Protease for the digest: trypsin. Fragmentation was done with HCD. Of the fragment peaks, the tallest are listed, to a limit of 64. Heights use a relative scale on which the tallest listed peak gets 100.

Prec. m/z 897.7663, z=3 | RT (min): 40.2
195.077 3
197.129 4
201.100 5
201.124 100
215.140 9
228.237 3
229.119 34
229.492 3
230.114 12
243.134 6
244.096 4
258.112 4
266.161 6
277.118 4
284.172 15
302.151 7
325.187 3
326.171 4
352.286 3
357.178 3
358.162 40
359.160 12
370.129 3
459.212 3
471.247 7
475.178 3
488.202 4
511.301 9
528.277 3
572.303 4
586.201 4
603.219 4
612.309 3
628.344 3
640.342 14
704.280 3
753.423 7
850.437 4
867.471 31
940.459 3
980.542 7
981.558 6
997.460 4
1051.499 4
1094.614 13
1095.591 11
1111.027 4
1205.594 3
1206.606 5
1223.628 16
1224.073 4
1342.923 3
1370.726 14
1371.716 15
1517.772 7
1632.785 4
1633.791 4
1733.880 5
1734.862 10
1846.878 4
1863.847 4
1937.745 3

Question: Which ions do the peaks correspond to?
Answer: 284.172 [y2+ +HK]; 511.301 [y4+ +NI]; 640.342 [y5+ +E]; 753.423 [y6+ +I]; 867.471 [y7+ +N]; 980.542 [y8+ +I]; 1094.614 [y9+ +N]; 1223.628 [y10+ +E]; 1370.726 [y11+ +F]; 1517.772 [y12+ +F]; 1632.785 [y13+ +D]; 1733.880 [y14+ +T]; 1111.027 [y18++]; 229.119 [b2+ +DI]; 358.162 [b3+ +E]; 471.247 [b4+ +L]; 572.303 [b5+ +T]; 266.161 [y2-H2O+]; 850.437 [y7-NH3+]; 1206.606 [y10-NH3+]; 1051.499 [y17-H2O++]; 201.124 [a2+]; 197.129 [internal LT-H2O]; 215.140 [internal LT]; 230.114 [internal TQ]; 243.134 [internal IE]; 258.112 [internal QE]; 277.118 [internal FE]; 357.178 [internal ENI]; 488.202 [internal TQEE]; 1633.791 [y13+ M+1]

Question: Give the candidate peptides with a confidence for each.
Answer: DIELTQEETDFFENINIENIHK
Est. probability: 99%
Close rivals: none

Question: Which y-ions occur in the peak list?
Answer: y2, y4, y5, y6, y7, y8, y9, y10, y11, y12, y13, y14 and y18.

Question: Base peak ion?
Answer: The ion a2+ accounts for m/z 201.124: the first 2 residues (DI), charge 1+, minus CO.

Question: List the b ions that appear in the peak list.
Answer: b2, b3, b4 and b5.

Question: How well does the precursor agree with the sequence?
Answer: Since the calculated m/z is 897.7643, the error works out to +2.2 ppm.